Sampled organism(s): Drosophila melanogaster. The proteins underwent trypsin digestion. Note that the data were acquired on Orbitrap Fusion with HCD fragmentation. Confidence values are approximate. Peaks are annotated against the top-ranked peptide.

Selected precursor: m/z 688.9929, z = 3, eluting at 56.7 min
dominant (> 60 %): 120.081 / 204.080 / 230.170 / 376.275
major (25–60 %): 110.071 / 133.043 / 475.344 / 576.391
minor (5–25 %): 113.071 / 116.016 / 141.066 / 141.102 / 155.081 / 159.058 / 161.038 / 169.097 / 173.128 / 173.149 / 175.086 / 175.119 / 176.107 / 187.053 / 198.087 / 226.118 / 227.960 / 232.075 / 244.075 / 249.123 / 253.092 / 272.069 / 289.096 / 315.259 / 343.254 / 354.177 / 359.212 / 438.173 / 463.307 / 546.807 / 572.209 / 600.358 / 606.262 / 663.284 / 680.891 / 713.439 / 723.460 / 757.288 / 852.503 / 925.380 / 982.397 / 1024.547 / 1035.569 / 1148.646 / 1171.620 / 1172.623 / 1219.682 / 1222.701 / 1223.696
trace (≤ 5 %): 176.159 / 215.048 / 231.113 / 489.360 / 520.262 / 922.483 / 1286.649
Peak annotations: 376.275 y1 +K(tmt) | 475.344 y2 +V | 576.391 y3 +T | 723.460 y4 +F | 852.503 y5 +E | 1024.547 y7 +GD | 1171.620 y8 +F | 1286.649 y9 +D | 232.075 b2 +C(cam)A | 289.096 b3 +G | 133.043 a1 | 204.080 a2 | 141.102 int PA-CO | 155.081 int GP | 169.097 int PA | 226.118 int AGP | 231.113 int FT-H2O | 249.123 int FT | 253.092 int HD | 354.177 int PAGQ | 438.173 int GQHD | 606.262 int PAGQHD | 110.071 imm H | 120.081 imm F | 230.170 cleaved tag | 1172.623 y8 iso1
Plausible peptides:
1) C(cam)AGPAGQHDFGDEFTVK(tmt) - confident
Elemental formula: C87[13C]4H134N23[15N]O29S | Monoisotopic mass: 2063.9574 Da | Precursor mass error: -0.2 ppm | Share of listed intensity explained: 68% | Bond coverage: 10 of 16 | Neutral mass: 2063.957 Da | Order not shown by the fragments: C1-A2, P4-H8, G11-D12